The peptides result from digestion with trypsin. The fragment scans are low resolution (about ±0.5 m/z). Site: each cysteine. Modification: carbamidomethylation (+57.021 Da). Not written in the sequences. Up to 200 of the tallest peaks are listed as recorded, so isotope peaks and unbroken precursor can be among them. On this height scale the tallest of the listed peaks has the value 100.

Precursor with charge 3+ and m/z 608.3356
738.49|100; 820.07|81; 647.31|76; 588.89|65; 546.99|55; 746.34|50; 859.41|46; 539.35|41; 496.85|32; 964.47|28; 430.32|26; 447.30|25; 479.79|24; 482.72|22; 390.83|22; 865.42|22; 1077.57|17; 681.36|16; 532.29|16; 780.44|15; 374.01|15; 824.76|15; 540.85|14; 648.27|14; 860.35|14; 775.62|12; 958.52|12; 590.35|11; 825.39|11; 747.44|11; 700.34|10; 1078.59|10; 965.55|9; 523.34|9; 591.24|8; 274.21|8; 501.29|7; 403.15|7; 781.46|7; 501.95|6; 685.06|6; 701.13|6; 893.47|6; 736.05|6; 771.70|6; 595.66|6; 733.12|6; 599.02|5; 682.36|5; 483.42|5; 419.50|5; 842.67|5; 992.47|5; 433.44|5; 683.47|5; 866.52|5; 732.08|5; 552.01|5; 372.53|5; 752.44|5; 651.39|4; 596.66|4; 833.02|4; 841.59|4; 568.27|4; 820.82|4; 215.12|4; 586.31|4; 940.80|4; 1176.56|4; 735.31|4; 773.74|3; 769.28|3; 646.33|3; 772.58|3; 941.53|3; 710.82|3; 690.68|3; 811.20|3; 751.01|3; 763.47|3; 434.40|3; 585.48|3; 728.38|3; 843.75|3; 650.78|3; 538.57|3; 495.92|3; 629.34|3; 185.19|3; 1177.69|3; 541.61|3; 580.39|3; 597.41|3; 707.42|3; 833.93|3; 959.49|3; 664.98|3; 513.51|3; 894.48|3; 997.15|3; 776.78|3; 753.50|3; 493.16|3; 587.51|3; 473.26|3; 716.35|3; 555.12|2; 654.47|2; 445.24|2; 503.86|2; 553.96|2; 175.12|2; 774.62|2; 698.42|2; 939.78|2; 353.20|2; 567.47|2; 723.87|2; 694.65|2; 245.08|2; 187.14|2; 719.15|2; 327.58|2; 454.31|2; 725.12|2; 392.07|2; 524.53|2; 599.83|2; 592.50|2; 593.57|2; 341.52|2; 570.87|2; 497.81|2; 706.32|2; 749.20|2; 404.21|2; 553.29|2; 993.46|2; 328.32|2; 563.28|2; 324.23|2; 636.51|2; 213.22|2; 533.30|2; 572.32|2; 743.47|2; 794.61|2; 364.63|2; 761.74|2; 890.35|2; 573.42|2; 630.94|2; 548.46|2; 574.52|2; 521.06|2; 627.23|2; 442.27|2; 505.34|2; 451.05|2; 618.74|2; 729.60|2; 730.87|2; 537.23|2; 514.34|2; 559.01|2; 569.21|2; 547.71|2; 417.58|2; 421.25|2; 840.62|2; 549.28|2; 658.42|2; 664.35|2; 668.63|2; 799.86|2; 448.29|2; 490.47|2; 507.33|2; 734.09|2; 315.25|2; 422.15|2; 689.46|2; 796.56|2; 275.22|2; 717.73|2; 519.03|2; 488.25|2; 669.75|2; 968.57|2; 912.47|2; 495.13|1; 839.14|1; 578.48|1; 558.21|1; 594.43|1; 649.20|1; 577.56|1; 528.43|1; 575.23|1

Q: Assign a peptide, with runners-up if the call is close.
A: ALPAGLDNIVLVDEEVR (0.99)

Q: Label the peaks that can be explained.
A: 820.07: y15²⁺, 647.31: y5, 588.89: b12²⁺, 746.34: y6, 859.41: y7, 539.35: b11²⁺, 964.47: b10, 430.32: y7²⁺, 479.79: y8²⁺, 482.72: b10²⁺, 865.42: b9, 1077.57: b11, 532.29: y4, 824.76: b16²⁺, 648.27: y5 iso1, 860.35: y7 iso1, 775.62: b15²⁺, 958.52: y8, 747.44: y6 iso1, 1078.59: b11 iso1, 965.55: b10 iso1, 523.34: b6, 274.21: y2, 403.15: y3, 866.52: b9 iso1, 752.44: b8, 185.19: b2, 959.49: y8 iso1, 753.50: b8 iso1, 175.12: y1, 353.20: b4, 524.53: b6 iso1, 404.21: y3 iso1, 533.30: y4 iso1

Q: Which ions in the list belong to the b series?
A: b2, b4, b6, b8, b9, b10, b11, b12, b15 and b16.

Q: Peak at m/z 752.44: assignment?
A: m/z 752.44 is identified as b8, representing the first 8 residues (ALPAGLDN), charge 1+.